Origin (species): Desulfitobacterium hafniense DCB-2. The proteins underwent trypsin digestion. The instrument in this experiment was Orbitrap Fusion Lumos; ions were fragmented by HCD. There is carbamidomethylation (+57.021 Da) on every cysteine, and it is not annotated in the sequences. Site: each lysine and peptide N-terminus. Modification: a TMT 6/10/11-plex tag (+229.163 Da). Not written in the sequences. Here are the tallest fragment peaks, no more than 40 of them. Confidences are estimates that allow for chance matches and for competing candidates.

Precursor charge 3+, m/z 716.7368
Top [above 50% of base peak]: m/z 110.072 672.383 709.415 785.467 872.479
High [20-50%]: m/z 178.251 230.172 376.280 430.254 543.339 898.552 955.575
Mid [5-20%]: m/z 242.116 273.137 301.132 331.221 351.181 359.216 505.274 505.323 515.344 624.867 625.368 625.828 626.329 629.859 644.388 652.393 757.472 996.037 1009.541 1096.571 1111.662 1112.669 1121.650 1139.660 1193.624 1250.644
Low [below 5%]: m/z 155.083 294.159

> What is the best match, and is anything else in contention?
EAIELLGPSHYGFEK (secure)

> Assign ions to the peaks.
y1 at 376.280, y2 at 505.323, y3 at 652.393, y4 at 709.415, y5 at 872.479, y6 at 1009.541, y6++ at 505.274, y7 at 1096.571, y8 at 1193.624, y9 at 1250.644, y9++ at 625.828, b1 at 359.216, b2 at 430.254, b3 at 543.339, b4 at 672.383, b5 at 785.467, b6 at 898.552, b7 at 955.575, b9 at 1139.660, b9-H2O at 1121.650, b10-H2O++ at 629.859, a1 at 331.221, a3 at 515.344, a4 at 644.388, a5 at 757.472, a9 at 1111.662, GP internal at 155.083, GPS internal at 242.116, HY-CO internal at 273.137, HY internal at 301.132, imm. H at 110.072, tag ion at 230.172, y9++ isotope at 626.329, a9 isotope at 1112.669

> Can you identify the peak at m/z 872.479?
m/z 872.479 is labelled y5, which refers to the last 5 residues (YGFEK), charge 1+.